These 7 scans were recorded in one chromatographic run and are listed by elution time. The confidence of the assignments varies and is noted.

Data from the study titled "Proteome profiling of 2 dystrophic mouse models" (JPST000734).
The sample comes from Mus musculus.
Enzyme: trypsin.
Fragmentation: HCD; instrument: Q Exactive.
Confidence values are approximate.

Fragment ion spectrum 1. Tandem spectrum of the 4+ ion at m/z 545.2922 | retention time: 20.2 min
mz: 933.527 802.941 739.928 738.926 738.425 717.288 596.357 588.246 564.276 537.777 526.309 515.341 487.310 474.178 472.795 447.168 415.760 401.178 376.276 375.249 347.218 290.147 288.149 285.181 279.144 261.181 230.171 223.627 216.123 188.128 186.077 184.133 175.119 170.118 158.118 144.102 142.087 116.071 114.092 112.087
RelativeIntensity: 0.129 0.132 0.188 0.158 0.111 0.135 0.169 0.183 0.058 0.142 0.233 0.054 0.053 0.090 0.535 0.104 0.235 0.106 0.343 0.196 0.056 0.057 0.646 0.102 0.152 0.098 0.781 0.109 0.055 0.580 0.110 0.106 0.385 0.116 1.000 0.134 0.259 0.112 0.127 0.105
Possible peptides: {"[+229.1629]-TLARPGPEPAPATDERDR": "highly likely, 90%"}
Modifications: a TMT 6/10/11-plex tag on the N-terminus
Calculated mass: 2177.1392 Da
Cleavages seen: 6 of 17
Protein match: Plectin (Plec, Q9QXS1)
Location: 168-185
Annotated peaks: imm(R-NH3) 112.087; y1 175.119; y3 2+ 223.627; intact tag 230.171; y4-H2O 2+ 279.144; y4 2+ 288.149; y2 290.147; int DER 401.178; b3 515.341; b8 2+ 526.309; y10 2+ 564.276

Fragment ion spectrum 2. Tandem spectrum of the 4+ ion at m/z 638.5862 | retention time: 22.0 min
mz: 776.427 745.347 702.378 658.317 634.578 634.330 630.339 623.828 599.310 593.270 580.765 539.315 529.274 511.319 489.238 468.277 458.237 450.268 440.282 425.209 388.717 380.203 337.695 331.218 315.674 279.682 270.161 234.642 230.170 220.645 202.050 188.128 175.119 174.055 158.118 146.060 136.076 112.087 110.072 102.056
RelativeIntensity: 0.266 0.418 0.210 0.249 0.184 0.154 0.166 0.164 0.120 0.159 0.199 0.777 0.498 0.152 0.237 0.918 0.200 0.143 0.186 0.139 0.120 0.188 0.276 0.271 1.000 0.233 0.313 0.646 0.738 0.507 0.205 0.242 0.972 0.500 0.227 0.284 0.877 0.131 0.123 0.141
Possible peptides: {"[+229.1629]-REDC[+57.0215]SPADK[+229.1629]PYIEEARR isolated at M+1": "about even, 60%", "another sequence or form": "about even, 40%"}
Annotated peaks: imm(E) 102.056; imm(R-NH3) 112.087; imm(Y) 136.076; y1 175.119; intact tag 230.170; b3 2+ 315.674; y2 331.218; b8 2+ 580.765; b3 630.339

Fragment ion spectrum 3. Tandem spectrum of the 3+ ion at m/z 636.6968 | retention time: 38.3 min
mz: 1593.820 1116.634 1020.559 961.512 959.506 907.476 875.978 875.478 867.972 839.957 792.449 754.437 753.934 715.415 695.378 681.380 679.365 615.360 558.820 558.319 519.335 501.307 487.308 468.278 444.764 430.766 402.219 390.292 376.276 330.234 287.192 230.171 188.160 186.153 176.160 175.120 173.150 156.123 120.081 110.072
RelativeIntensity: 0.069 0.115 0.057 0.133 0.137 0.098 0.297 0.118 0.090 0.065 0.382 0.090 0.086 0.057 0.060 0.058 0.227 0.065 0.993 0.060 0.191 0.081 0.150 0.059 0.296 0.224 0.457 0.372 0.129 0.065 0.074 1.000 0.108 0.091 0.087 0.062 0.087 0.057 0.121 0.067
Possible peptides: {"[+229.1629]-GDK[+229.1629]ELDLC[+57.0215]E[+14.0157]K[+229.1629]": "highly likely, 90%"}
Modifications: a TMT 6/10/11-plex tag on the N-terminus, a TMT 6/10/11-plex tag on K3, carbamidomethylation on C8, methylation on E9 and a TMT 6/10/11-plex tag on K10
Calculated mass: 1907.0642 Da
Cleavages seen: 8 of 9
Protein match: Titin (Ttn, A2ASS6)
Location: 30873-30882
Annotated peaks: intact tag 230.171; b1 287.192; y1 376.276; b2 402.219; b4 2+ 444.764; int K[+229.1629]E 487.308; b5 2+ 501.307; y2 519.335; b6 2+ 558.820; b7 2+ 615.360; y3 679.365; b8 2+ 695.378; int DK[+229.1629]EL 715.415; y8 2+ 753.934; y8 2+ 13C 754.437; y4 792.449; y5 907.476; y6 1020.559; b6 1116.634

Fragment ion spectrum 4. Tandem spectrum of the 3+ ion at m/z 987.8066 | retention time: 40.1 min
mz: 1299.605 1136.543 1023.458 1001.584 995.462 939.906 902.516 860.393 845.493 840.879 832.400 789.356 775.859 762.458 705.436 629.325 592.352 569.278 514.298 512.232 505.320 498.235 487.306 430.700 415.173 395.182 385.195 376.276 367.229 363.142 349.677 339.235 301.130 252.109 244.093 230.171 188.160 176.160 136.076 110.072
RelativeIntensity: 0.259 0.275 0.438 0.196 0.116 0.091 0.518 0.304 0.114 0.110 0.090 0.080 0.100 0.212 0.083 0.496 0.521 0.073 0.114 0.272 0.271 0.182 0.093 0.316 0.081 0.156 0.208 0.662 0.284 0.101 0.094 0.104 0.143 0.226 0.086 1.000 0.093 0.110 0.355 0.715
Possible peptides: {"[+229.1629]-HFDC[+57.0215]AYLYHNESEVGM[+15.9949]GISEK[+229.1629] isolated at M+1": "almost certain, 98%"}
Modifications: a TMT 6/10/11-plex tag on the N-terminus, carbamidomethylation on C4, oxidation on M16 and a TMT 6/10/11-plex tag on K21
Calculated mass: 2959.3886 Da
Cleavages seen: 14 of 20
Protein match: 1,5-anhydro-D-fructose reductase (Akr1e2, Q9DCT1)
Location: 33-53
Annotated peaks: imm(H) 110.072; imm(Y) 136.076; intact tag 230.171; int NE 244.093; int HN 252.109; int YH 301.130; a1 339.235; b1 367.229; y1 376.276; b4 2+ 395.182; int YHN 415.173; b5 2+ 430.700; y2-H2O 487.306; y2 505.320; b6 2+ 512.232; b2 514.298; y3 592.352; b3 629.325; y4 705.436; y5 762.458; b10 2+ 775.859; b4 789.356; a5 832.400; y6-CH4SO 845.493; b5 860.393; y7-CH4SO 902.516; b13-NH3 2+ 939.906; a6 995.462; y8-CH4SO 1001.584; b6 1023.458; b7 1136.543; b8 1299.605

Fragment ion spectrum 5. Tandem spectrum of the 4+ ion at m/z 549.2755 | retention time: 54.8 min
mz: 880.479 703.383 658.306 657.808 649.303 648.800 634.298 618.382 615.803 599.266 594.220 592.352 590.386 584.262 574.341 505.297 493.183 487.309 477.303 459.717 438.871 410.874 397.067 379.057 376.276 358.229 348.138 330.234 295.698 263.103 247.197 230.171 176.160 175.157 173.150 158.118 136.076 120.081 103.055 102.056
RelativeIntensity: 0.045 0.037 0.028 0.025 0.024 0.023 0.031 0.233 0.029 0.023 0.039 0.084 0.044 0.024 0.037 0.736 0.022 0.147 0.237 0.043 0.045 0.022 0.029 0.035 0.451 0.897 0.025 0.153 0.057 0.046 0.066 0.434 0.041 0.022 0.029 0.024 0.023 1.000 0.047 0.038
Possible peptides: {"[+229.1629]-QFIFDVVNEGGESEK[+229.1629] and a calcium ion in place of two protons (+37.947 Da), position not fixed by the fragments": "about even, 40%", "another sequence or form": "about even, 60%"}
Annotated peaks: imm(E) 102.056; imm(F) 120.081; intact tag 230.171; int FD 263.103; a1 330.234; b1 358.229; y1 376.276; a2 477.303; y2-H2O 487.309; b2 505.297; y3-H2O 574.341; a3 590.386; y3 592.352; y9-H2O 2+ 599.266; b3 618.382; y10-H2O 2+ 648.800; y10-H2O 2+ 13C 649.303; y10 2+ 657.808; y10 2+ 13C 658.306; y4-H2O 703.383; b5 880.479

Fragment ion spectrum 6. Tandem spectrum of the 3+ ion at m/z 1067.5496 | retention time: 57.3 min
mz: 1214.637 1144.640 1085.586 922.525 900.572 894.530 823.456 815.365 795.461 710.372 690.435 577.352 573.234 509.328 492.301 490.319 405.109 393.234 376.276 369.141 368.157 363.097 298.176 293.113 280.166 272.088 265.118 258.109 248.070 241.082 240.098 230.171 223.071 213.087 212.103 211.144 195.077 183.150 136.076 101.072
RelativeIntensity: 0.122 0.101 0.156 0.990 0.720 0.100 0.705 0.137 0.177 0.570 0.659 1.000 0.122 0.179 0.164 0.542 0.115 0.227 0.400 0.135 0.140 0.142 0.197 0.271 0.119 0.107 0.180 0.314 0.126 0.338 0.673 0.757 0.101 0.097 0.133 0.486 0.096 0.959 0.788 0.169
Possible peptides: {"[+229.1629]-YVW[+31.9898]LVYEQEQPLSC[+57.0215]DEPILSNK[+229.1629]": "highly likely, 90%"}
Modifications: a TMT 6/10/11-plex tag on the N-terminus, dioxidation on W3, carbamidomethylation on C14 and a TMT 6/10/11-plex tag on K22
Calculated mass: 3199.6153 Da
Cleavages seen: 13 of 21
Protein match: Phosphatidylethanolamine-binding protein 1 (Pebp1, P70296)
Location: 120-141
Annotated peaks: imm(Q) 101.072; imm(Y) 136.076; int PL-CO 183.150; int PL 211.144; intact tag 230.171; int EQ-H2O 240.098; int SC[+57.0215] 248.070; int EQ 258.109; int YE-CO 265.118; int PLS-H2O 280.166; int YE 293.113; int PLS 298.176; int SC[+57.0215]D 363.097; y1 376.276; b1 393.234; int C[+57.0215]DE 405.109; y2 490.319; b2 492.301; int PLSC[+57.0215]D 573.234; y3 577.352; y4 690.435; b3 710.372; a4 795.461; b4 823.456; a5 894.530; y6 900.572; b5 922.525; b6 1085.586; y8 1144.640; b7 1214.637

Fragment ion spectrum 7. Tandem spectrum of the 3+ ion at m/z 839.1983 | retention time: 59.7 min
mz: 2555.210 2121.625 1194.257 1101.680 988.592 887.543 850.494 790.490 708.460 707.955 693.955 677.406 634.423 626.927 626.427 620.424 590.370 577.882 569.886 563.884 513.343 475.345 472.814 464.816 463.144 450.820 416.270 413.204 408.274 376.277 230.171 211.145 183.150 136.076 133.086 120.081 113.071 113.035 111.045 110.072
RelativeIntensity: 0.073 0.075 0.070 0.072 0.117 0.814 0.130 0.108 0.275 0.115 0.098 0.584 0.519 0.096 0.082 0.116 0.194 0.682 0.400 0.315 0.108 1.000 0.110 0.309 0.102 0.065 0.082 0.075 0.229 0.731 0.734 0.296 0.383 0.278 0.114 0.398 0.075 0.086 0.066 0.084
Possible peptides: {"[+229.1629]-VK[+229.1629]ELP[+15.9949]LIFITPLSDVK[+229.1629]": "about even, 45%", "another sequence or form": "about even, 55%"}
Annotated peaks: imm(F) 120.081; int PL-CO 183.150; int PL 211.145; intact tag 230.171; y1 376.277; b3 2+ 408.274; int PLSD 413.204; b4 2+ 464.816; y2 475.345; b6 2+ 577.882; y3 590.370; b7 2+ 634.423; y4 677.406; b8 2+ 707.955; y5 790.490; y6 887.543; y7 988.592; y8 1101.680